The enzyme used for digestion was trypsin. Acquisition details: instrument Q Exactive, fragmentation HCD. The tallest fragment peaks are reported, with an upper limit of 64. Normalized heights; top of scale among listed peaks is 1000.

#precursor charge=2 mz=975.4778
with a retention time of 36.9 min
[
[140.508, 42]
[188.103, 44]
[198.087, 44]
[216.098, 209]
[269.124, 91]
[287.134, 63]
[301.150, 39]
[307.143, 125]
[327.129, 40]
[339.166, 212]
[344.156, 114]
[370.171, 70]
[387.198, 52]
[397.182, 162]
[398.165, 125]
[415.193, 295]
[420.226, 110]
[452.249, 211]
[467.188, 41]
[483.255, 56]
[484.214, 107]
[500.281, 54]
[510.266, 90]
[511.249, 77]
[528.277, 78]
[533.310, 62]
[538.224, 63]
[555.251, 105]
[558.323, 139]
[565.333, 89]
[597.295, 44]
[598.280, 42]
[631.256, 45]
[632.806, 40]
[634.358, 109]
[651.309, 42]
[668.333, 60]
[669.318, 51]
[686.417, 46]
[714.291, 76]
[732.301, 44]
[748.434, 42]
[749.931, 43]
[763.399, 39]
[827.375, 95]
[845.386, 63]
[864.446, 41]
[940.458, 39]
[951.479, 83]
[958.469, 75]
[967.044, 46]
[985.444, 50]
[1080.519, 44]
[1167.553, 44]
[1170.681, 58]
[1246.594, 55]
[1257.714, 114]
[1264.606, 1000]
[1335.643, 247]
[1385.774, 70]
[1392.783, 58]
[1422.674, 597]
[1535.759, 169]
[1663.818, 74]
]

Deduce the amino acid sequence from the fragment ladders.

Precursor m/z 975.4778, charge 2+, neutral mass 1948.941 Da.

y ions, from the C-terminus, starting at water plus a proton (19.018):
y2 307.143: +288.125 = possibly C(+57.02) + K (order not shown)
y3 420.226: +113.083 = L/I
y4 533.310: +113.084 = L/I
y5 634.358: +101.048 = T
y6 763.399: +129.041 = E
y7 864.446: +101.047 = T
y8 951.479: +87.033 = S
y9 1080.519: +129.040 = E
y10 1167.553: +87.034 = S
y11 1264.606: +97.053 = P
y12 1335.643: +71.037 = A
y13 1422.674: +87.031 = S
y14 1535.759: +113.085 = L/I
y? 1663.818: +128.059 = possibly Q, or A + G (order not shown)
Intact peptide (MH+) less the final y ion: 286.13 = a gap of unknown composition

b ladder, read from the N-terminal end, beginning with a proton (1.007):
b2 216.098: +215.091 = possibly N + T, or Q + S (order not shown)
b3 287.134: +71.036 = A
b4 344.156: +57.022 = G
b5 415.193: +71.037 = A
b6 528.277: +113.084 = L/I

Combined: {215.091}AGALSAPSESTETLL{288.125}. These steps give only the mass of each gap. L stands for leucine or isoleucine, which have the same mass.

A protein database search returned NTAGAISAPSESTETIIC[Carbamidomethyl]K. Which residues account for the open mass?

NT accounts for the 215.091 gap (calc. 215.091).
C[Carbamidomethyl]K accounts for the 288.125 gap (calc. 288.126).
Its calculated mass is 1948.941 Da, and the precursor gives 1948.941.

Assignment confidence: firm
Fragment ions: 1264.61 y11, 1422.67 y13, 415.19 b5, 1335.64 y12, 216.10 b2, 1535.76 y14, 397.18 b5-H2O, 398.17 b5-NH3, 307.14 y2, 344.16 b4, 420.23 y3, 634.36 y5, 269.12 b3-H2O, 510.27 b6-H2O, 951.48 y8, 528.28 b6, 511.25 b6-NH3, 1663.82 y16, 287.13 b3, 533.31 y4, 1246.59 y11-H2O, 500.28 a6, 387.20 a5, 669.32 b8-NH3, 631.26 int PSESTE, 1080.52 y9, 188.10 a2, 597.30 b7-H2O, 1167.55 y10, 198.09 b2-H2O, 598.28 b7-NH3, 864.45 y7, 327.13 b4-NH3, 632.81 y11(2+), 301.15 int TAGA, 763.40 y6